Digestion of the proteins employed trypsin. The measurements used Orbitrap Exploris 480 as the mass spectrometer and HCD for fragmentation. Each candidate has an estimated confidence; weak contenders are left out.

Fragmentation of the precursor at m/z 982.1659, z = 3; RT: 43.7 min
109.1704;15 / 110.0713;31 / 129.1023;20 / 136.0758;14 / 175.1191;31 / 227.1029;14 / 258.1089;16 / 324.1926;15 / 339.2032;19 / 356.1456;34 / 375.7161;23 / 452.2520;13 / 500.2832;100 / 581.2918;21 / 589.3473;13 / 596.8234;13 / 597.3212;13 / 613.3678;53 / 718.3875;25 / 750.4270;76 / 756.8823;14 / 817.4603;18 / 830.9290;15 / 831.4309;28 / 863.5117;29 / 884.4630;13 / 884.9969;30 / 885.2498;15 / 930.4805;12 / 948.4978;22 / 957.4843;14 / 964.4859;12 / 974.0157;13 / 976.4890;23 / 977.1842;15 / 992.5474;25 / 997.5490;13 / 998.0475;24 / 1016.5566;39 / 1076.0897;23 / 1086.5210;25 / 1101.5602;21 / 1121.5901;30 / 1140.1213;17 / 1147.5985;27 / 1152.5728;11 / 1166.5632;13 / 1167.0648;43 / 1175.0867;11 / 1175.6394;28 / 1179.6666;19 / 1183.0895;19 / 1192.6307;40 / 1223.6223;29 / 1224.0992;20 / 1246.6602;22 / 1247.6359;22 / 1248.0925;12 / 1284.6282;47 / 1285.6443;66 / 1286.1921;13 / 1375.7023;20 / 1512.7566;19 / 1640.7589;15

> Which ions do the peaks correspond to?
175.1191	y1
500.2832	y4
613.3678	y5
750.4270	y6
375.7161	y6++
863.5117	y7
992.5474	y8
1121.5901	y9
1192.6307	y10
596.8234	y10++
830.9290	y14++
324.1926	b3
452.2520	b4
581.2918	b5
957.4843	b8
1086.5210	b9
1284.6282	b11
1166.5632	b20++
976.4890	prec-NH3+++
227.1029	internal-EP
258.1089	internal-QE
356.1456	internal-PEE
110.0713	imm. H
136.0758	imm. Y
597.3212	y10++ isotope
831.4309	y14++ isotope

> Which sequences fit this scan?
[Gln->pyro-Glu]-QLVQEYGREPTPEEIAEEIHLPVER (99%)

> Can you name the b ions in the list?
b3, b4, b5, b8, b9, b11 and b20.